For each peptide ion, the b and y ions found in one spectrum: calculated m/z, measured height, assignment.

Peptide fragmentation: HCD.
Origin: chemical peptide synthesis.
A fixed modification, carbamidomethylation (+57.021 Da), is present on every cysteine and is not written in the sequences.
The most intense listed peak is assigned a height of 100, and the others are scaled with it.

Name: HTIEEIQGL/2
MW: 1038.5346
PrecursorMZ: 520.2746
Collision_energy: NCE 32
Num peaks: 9
132.10 29 y1
189.12 39 y2
239.11 21 b2
352.20 13 b3
481.24 17 b4
610.28 100 b5
723.37 29 b6
851.43 13 b7
908.45 7 b8

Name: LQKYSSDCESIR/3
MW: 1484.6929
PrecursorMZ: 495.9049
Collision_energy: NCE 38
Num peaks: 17
175.12 58 y1
242.15 23 b2
288.20 17 y2
332.66 5 y5(2+)
370.24 3 b3
375.24 100 y3
411.70 2 b7(2+)
504.28 66 y4
533.31 7 b4
620.34 3 b5
622.78 7 y10(2+)
664.31 66 y5
779.34 21 y6
822.40 2 b7
866.37 20 y7
953.40 44 y8
1116.46 41 y9

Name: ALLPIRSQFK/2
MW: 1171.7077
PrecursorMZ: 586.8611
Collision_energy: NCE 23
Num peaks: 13
147.11 11 y1
185.13 43 b2
294.18 8 y2
298.21 20 b3
438.26 84 y7(2+)
494.80 64 y8(2+)
551.34 6 y9(2+)
664.45 3 b6
778.46 3 y6
875.51 100 y7
879.54 11 b8
988.59 15 y8
1026.61 14 b9

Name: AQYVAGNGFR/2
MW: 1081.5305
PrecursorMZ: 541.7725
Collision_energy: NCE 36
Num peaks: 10
175.12 14 y1
200.10 95 b2
322.19 2 y2
363.17 21 b3
379.21 4 y3
493.25 3 y4
550.27 31 y5
621.31 85 y6
720.38 61 y7
883.44 100 y8

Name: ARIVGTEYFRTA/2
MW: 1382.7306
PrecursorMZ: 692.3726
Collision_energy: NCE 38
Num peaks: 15
191.10 18 y2
341.23 32 b3
347.20 5 y3
494.27 5 y4
597.32 36 b10(2+)
598.37 5 b6
647.85 5 b11(2+)
656.85 100 y11(2+)
727.41 59 b7
786.38 9 y6
887.43 9 y7
890.47 36 b8
944.45 50 y8
1037.54 14 b9
1043.52 41 y9

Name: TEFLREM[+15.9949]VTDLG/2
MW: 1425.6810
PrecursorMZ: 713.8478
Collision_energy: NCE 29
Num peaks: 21
189.12 43 y2
231.10 90 b2
304.15 6 y3
378.17 22 b3
405.20 8 y4
462.22 22 b7(2+)
491.25 3 b4
504.27 3 y5
511.75 19 b8(2+)
562.28 18 b9(2+)
619.79 57 b10(2+)
647.35 15 b5
676.33 9 b11(2+)
776.39 10 b6
923.43 29 b7
936.45 7 y8
1022.50 36 b8
1049.53 7 y9
1123.55 26 b9
1196.60 15 y10
1238.57 100 b10

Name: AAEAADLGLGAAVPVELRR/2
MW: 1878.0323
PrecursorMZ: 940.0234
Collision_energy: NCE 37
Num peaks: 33
143.08 28 b2
175.12 42 y1
272.12 46 b3
331.22 3 y2
343.16 25 b4
414.20 8 b5
444.30 17 y3
505.81 2 y9(2+)
529.23 15 b6
534.32 7 y10(2+)
573.35 3 y4
590.86 5 y11(2+)
619.37 13 y12(2+)
642.31 5 b7
675.91 100 y13(2+)
699.33 9 b8
733.43 5 y14(2+)
768.95 3 y15(2+)
769.47 33 y6
804.47 16 y16(2+)
812.41 2 b9
868.54 6 y7
868.99 4 y17(2+)
904.50 2 y18(2+)
939.57 9 y8
1010.61 4 y9
1067.63 14 y10
1180.72 2 y11
1237.74 14 y12
1350.82 5 y13
1465.85 2 y14
1536.89 1 y15
1704.93 2 b18

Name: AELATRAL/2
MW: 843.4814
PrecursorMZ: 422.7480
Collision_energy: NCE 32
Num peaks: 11
132.10 10 y1
201.09 50 b2
203.14 2 y2
266.17 1 y5(2+)
314.17 3 b3
359.24 5 y3
460.29 37 y4
531.32 95 y5
642.36 2 b6
644.41 100 y6
773.45 6 y7

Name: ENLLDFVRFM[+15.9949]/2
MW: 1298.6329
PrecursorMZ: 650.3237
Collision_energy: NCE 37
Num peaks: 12
166.05 13 y1
244.09 100 b2
313.12 9 y2
357.18 23 b3
358.18 3 y5(2+)
469.22 19 y3
568.29 19 y4
715.36 43 y5
830.39 80 y6
943.47 37 y7
987.53 2 b8
1056.55 9 y8

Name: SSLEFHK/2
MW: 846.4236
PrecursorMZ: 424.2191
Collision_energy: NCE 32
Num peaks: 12
147.11 34 y1
175.07 61 b2
284.17 74 y2
288.16 3 b3
337.19 33 y5(2+)
380.70 31 y6(2+)
417.20 3 b4
431.24 64 y3
560.28 100 y4
673.37 90 y5
701.33 2 b6
760.40 28 y6

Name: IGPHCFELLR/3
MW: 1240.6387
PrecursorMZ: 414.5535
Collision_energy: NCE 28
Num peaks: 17
171.11 9 b2
175.12 13 y1
288.20 11 y2
401.29 28 y3
405.22 2 b4
419.22 2 y6(2+)
421.19 3 b7(2+)
487.75 98 y7(2+)
530.33 17 y4
536.27 33 y8(2+)
564.78 100 y9(2+)
677.40 21 y5
712.32 2 b6
837.43 49 y6
841.37 5 b7
954.45 2 b8
974.49 16 y7